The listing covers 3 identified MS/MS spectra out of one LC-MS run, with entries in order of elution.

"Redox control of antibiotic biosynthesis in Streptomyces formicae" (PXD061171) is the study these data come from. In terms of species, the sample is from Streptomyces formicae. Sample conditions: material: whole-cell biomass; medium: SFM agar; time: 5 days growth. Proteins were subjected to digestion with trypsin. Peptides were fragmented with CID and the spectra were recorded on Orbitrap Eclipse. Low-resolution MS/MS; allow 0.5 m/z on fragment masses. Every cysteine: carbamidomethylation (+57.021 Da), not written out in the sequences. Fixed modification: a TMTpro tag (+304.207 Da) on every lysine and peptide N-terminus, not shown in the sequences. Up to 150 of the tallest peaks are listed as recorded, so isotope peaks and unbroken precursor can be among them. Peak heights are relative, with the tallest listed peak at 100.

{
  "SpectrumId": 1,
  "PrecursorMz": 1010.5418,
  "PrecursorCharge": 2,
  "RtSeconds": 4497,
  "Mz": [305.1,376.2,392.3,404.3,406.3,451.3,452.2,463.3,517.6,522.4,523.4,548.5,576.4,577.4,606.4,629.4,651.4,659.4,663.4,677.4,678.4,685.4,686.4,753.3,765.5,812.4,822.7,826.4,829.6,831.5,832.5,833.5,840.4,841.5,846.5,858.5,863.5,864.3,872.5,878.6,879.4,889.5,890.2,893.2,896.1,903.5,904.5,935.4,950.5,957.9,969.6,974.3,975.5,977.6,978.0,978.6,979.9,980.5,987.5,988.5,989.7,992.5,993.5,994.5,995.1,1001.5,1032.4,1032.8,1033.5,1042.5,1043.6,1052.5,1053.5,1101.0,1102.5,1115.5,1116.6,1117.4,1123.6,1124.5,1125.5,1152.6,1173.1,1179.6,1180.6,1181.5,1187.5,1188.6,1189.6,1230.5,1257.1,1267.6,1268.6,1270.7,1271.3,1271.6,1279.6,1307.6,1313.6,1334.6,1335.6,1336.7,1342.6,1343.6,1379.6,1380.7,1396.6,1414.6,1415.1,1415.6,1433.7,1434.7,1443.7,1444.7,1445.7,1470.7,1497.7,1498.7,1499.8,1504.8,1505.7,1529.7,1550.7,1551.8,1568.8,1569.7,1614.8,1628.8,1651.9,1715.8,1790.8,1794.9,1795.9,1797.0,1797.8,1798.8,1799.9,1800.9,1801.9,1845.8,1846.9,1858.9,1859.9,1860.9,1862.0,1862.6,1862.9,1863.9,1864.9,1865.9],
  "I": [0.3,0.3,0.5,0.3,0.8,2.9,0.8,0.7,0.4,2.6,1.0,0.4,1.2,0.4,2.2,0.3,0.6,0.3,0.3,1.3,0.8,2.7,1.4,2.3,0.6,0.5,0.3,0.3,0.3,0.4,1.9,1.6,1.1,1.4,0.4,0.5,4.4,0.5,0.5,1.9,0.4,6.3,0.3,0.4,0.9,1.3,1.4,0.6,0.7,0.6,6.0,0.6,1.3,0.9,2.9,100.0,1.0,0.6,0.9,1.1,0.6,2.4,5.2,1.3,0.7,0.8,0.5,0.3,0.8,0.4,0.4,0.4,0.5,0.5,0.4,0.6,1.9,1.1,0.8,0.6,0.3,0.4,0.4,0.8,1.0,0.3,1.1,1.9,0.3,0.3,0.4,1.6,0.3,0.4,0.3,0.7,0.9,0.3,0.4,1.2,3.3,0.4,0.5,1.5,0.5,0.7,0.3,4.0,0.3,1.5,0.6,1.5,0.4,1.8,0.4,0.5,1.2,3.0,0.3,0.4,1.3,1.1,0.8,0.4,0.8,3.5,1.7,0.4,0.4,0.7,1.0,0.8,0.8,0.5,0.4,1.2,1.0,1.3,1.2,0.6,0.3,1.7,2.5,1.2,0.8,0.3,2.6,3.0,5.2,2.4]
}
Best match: TGLTYM(+15.99)EAFYAK with an M+1 precursor (confidence 0.90)
Mods: oxidation on M6
Calculated monoisotopic mass: 2018.0680 Da
Backbone bonds with an ion: 3 of 11
Source protein: phospholipase C (KY5_5660, A0A291QGJ5)
Neutral mass: 2019.069 Da (M+1 peak)
Order not fixed by the main ion series: T1-F9
Explained peaks: 451.3 is y1+ +K; 522.4 is y2+ +A; 685.4 is y3+ +Y; 969.6 is b6-H2O+; 452.2 is y1+ M+1; 523.4 is y2+ M+1; 686.4 is y3+ M+1

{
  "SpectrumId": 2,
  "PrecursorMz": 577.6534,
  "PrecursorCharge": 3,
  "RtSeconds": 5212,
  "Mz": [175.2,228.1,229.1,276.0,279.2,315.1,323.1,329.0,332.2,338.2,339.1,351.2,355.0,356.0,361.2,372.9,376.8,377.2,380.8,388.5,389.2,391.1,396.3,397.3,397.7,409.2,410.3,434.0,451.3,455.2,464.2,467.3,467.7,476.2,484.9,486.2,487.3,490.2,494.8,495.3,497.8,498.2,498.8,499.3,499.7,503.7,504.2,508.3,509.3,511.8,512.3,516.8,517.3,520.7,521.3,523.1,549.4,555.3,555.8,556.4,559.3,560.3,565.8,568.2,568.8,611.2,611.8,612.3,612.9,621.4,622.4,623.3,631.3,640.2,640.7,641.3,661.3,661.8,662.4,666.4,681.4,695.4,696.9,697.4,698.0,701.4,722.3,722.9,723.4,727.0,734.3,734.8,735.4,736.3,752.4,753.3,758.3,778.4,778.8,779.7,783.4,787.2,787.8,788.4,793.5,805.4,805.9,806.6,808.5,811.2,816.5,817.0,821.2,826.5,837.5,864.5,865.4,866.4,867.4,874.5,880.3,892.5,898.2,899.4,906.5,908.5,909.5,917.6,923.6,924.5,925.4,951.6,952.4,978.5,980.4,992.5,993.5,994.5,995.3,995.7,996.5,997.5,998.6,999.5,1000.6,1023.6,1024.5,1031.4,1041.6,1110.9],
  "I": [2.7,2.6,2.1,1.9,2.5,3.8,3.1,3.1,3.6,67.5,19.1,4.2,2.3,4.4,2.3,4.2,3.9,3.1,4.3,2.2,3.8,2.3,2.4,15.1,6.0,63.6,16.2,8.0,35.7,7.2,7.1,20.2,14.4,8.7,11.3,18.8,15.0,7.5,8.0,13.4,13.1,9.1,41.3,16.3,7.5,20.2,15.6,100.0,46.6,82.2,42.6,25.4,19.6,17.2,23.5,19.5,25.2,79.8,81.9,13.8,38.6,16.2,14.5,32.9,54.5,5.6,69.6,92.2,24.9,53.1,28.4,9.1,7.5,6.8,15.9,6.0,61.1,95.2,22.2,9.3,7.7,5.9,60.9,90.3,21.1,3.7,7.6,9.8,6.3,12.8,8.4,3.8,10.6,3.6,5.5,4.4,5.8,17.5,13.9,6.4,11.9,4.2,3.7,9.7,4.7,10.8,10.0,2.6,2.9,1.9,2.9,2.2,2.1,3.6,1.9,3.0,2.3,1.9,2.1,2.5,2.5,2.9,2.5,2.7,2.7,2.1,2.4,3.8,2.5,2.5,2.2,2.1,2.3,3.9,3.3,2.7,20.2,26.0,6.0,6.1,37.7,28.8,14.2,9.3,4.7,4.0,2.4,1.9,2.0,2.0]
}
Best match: FATGADELLVAYR with an M+1 precursor (confidence 0.90)
Mods: only the fixed ones
Calculated monoisotopic mass: 1728.9371 Da
Backbone bonds with an ion: 9 of 12
Source protein: Adenylosuccinate lyase (KY5_0401, A0A291Q115)
Neutral mass: 1729.938 Da (M+1 peak)
Order not fixed by the main ion series: F1-G4
Explained peaks: 175.2 is y1+ +R; 338.2 is y2+ +Y; 409.2 is y3+ +A; 508.3 is y4+ +V; 621.4 is y5+ +L; 681.4 is b4+; 752.4 is b5+ +A; 867.4 is b6+ +D; 996.5 is b7+ +E; 498.8 is b7++; 555.3 is b8++ +L; 612.3 is b9++ +L; 661.8 is b10++ +V; 696.9 is b11++ +A; 778.4 is b12++ +Y; 495.3 is a2+; 734.3 is y6+ or b5-H2O+; 410.3 is y3+ M+1; 622.4 is y5+ M+1; 997.5 is b7+ M+1

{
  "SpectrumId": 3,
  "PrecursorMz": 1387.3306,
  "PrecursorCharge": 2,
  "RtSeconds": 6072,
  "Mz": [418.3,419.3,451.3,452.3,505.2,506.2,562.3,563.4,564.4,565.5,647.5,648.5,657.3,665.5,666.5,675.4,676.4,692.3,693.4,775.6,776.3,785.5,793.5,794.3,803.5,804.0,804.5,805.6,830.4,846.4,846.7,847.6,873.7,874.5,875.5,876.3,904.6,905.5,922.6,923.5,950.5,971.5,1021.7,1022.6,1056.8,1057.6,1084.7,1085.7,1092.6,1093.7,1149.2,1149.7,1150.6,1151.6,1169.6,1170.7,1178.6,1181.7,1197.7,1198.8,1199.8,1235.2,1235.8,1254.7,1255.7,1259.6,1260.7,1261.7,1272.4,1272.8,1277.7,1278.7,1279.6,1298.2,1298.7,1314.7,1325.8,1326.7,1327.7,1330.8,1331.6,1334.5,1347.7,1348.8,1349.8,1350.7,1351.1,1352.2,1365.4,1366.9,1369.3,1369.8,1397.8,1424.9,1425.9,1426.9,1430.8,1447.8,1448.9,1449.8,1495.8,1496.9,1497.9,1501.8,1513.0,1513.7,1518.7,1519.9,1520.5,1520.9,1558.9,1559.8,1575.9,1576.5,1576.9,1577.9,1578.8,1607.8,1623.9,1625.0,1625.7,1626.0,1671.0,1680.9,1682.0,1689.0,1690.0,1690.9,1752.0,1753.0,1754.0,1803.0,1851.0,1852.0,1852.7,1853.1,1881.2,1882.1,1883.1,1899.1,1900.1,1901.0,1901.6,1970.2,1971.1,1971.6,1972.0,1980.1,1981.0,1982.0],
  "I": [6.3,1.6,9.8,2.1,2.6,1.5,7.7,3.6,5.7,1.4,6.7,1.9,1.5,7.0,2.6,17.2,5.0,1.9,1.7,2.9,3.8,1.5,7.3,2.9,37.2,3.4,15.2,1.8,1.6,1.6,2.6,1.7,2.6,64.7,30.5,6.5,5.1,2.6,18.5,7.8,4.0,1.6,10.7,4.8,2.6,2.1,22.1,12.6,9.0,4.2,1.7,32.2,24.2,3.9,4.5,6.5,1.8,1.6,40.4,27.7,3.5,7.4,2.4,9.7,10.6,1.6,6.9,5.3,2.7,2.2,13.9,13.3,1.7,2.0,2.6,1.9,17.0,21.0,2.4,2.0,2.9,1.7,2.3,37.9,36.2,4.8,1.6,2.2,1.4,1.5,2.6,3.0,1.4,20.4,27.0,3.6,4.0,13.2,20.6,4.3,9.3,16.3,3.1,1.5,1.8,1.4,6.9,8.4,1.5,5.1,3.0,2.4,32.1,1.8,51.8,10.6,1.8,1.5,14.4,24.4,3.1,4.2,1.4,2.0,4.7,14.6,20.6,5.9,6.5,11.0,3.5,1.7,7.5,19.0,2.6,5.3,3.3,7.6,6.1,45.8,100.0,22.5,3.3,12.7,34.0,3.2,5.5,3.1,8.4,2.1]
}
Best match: LSGLQAPLLGAVAQGAVEQTLK with an M+1 precursor (confidence 0.90); else LSGLQAPLLGAVAQ(+0.98)GAVEQTLK (confidence 0.05)
Mods: only the fixed ones
Calculated monoisotopic mass: 2771.6406 Da
Backbone bonds with an ion: 19 of 21
Source protein: DUF5304 domain-containing protein (KY5_2112c, A0A291Q5Q9)
Neutral mass: 2772.647 Da (M+1 peak)
Order not fixed by the main ion series: S2-G3, P7-L8
Explained peaks, taking the likeliest candidate: 451.3 is y1+ +K; 564.4 is y2+ +L; 665.5 is y3+ +T; 793.5 is y4+ +Q; 922.6 is y5+ +E; 1021.7 is y6+ +V; 1092.6 is y7+ +A; 1149.7 is y8+ +G; 1277.7 is y9+ +Q; 1348.8 is y10+ +A; 1447.8 is y11+ +V; 1575.9 is y13+ +GA; 1689.0 is y14+ +L; 1899.1 is y16+ +PL; 1970.2 is y17+ +A; 418.3 is b1+ +L; 562.3 is b3+ +SG; 675.4 is b4+ +L; 803.5 is b5+ +Q; 874.5 is b6+ +A; 1084.7 is b8+ +PL; 1197.7 is b9+ +L; 1254.7 is b10+ +G; 1325.8 is b11+ +A; 1424.9 is b12+ +V; 1495.8 is b13+ +A; 1623.9 is b14+ +Q; 1680.9 is b15+ +G; 1752.0 is b16+ +A; 1851.0 is b17+ +V; 1980.1 is b18+ +E; 904.6 is y5-H2O+; 1260.7 is y9-NH3+; 1331.6 is y10-NH3+; 1430.8 is y11-NH3+; 1558.9 is y13-NH3+; 1881.2 is y16-H2O+; 1882.1 is y16-NH3+; 419.3 is b1+ M+1; 452.3 is y1+ M+1; 563.4 is b3+ M+1; 565.5 is y2+ M+1; 666.5 is y3+ M+1; 676.4 is b4+ M+1; 875.5 is b6+ M+1; 923.5 is y5+ M+1; 1022.6 is y6+ M+1; 1085.7 is b8+ M+1; 1093.7 is y7+ M+1; 1150.6 is y8+ M+1; 1198.8 is b9+ M+1; 1261.7 is y9-NH3+ M+1; 1278.7 is y9+ M+1; 1349.8 is y10+ M+1; 1559.8 is y13-NH3+ M+1; 1883.1 is y16-NH3+ M+1